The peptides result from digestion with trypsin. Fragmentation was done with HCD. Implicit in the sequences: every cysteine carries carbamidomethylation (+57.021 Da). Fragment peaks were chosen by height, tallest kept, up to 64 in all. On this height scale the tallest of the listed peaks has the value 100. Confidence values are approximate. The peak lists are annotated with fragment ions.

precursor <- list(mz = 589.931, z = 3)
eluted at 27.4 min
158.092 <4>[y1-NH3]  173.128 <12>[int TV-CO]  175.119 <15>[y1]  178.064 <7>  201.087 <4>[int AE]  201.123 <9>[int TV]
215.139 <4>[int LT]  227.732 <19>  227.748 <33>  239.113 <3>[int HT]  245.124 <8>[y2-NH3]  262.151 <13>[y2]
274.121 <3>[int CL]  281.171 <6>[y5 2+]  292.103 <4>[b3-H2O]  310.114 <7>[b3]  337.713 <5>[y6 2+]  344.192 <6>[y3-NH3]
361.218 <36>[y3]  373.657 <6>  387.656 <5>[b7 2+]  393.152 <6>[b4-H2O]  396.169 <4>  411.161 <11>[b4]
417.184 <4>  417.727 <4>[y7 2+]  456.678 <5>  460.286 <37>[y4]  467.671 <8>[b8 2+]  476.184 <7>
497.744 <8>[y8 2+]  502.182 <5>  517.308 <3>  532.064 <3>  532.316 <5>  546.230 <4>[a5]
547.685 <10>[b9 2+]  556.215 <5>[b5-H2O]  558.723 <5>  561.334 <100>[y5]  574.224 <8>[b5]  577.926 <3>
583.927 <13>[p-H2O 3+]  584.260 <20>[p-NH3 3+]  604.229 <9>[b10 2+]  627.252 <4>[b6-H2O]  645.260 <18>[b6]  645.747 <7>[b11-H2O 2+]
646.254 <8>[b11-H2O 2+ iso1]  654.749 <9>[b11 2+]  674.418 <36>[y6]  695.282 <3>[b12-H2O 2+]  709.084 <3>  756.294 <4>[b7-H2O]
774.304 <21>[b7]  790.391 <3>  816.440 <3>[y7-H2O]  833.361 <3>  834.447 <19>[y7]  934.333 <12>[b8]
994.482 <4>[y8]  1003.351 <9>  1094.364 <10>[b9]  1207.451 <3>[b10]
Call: GDHTYAECCLTVVSR (near certain)
Elemental formula: C72H114N22O26S2
Observed mass: 1766.771 Da
Residues whose order the peaks leave open: G1-H3